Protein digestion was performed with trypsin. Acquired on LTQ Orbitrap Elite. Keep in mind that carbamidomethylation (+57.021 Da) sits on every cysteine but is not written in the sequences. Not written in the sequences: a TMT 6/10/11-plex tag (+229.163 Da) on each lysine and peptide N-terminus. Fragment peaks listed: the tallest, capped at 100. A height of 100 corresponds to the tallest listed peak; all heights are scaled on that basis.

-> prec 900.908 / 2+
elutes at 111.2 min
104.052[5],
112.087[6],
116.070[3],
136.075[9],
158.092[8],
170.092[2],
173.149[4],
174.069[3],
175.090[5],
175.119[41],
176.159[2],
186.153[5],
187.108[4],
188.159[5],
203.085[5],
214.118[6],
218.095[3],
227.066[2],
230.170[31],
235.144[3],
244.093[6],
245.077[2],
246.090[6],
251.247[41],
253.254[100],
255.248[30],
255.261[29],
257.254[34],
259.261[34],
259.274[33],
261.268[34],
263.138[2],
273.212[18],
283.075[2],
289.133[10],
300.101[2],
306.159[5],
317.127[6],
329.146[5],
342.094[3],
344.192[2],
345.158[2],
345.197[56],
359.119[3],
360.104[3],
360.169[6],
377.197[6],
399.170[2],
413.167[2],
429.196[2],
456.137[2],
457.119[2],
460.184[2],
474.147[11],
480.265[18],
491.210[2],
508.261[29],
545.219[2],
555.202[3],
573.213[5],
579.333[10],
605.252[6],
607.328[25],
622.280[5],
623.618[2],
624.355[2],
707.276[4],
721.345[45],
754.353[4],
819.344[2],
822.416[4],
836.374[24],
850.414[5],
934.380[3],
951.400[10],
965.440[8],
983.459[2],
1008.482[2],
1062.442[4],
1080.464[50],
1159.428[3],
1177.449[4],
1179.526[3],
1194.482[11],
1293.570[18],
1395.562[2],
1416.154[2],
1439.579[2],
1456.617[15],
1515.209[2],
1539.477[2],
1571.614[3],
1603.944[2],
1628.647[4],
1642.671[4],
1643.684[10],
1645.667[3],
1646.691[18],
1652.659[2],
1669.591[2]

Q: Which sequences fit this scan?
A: DYVNEDDVNMAMR (confidence 99%)

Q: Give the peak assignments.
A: 175.12 -> y1 | 306.16 -> y2 | 377.20 -> y3 | 622.28 -> y5 | 721.35 -> y6 | 836.37 -> y7 | 951.40 -> y8 | 1194.48 -> y10 | 1456.62 -> y12 | 345.20 -> b1 | 508.26 -> b2 | 607.33 -> b3 | 850.41 -> b5 | 965.44 -> b6 | 1080.46 -> b7 | 1179.53 -> b8 | 1293.57 -> b9 | 158.09 -> y1-NH3 | 289.13 -> y2-NH3 | 360.17 -> y3-NH3 | 491.21 -> y4-NH3 | 605.25 -> y5-NH3 | 819.34 -> y7-NH3 | 934.38 -> y8-NH3 | 1177.45 -> y10-NH3 | 1439.58 -> y12-NH3 | 480.27 -> a2 | 579.33 -> a3 | 822.42 -> a5 | 175.09 -> internal MA-CO | 203.09 -> internal MA | 214.12 -> internal VN | 218.10 -> internal NM-CO | 227.07 -> internal ED-H2O | 235.14 -> internal YV-CO | 244.09 -> internal NE | 245.08 -> internal ED | 246.09 -> internal NM | 263.14 -> internal YV | 317.13 -> internal NMA | 329.15 -> internal DVN | 342.09 -> internal EDD-H2O | 345.16 -> internal VNM | 359.12 -> internal NED | 360.10 -> internal EDD | 460.18 -> internal DVNM | 474.15 -> internal NEDD | 104.05 -> M immonium | 112.09 -> R-NH3 immonium | 136.08 -> Y immonium | 230.17 -> cleaved tag

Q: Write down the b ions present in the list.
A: b1, b2, b3, b5, b6, b7, b8 and b9.

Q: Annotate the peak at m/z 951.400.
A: The m/z 951.400 peak is y8, meaning the last 8 residues (DDVNMAMR), charge 1+.

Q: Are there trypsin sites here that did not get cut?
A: None were missed.